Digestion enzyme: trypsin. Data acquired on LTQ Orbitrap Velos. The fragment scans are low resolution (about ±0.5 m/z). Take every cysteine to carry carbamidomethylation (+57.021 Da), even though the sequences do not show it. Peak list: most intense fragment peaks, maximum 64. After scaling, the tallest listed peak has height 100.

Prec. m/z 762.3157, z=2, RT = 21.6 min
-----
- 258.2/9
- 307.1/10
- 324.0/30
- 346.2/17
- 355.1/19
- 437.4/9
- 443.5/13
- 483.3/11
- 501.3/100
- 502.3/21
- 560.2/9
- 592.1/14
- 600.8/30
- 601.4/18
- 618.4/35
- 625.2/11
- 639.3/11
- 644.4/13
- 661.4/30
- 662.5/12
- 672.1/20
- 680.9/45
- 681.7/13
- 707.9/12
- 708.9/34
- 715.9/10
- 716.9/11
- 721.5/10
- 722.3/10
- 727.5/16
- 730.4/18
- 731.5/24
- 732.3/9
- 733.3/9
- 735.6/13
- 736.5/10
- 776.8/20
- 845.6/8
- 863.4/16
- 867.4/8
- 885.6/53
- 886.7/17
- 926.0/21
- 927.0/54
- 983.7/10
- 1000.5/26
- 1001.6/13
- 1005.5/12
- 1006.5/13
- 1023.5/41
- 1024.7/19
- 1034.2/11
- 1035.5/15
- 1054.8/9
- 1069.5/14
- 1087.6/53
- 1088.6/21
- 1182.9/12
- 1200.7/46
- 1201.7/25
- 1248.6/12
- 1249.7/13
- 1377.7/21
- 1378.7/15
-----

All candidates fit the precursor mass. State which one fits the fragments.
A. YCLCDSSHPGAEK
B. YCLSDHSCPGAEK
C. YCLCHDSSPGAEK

Final answer: B, YCLSDHSCPGAEK.

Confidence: near certain, 99%
Ions assigned:
501.3	y5
661.4	y6
885.6	y8
443.5	y8(2+)
1000.5	y9
1087.6	y10
1200.7	y11
600.8	y11(2+)
680.9	y12(2+)
437.4	b3
639.3	b5
863.4	b7
1023.5	b8
1248.6	b11
1377.7	b12
644.4	y6-NH3
730.4	y7-H2O
867.4	y8-H2O
1069.5	y10-H2O
1005.5	b8-H2O
502.3	y5+i
662.5	y6+i
886.7	y8+i
1001.6	y9+i
1088.6	y10+i
1201.7	y11+i
1378.7	b12+i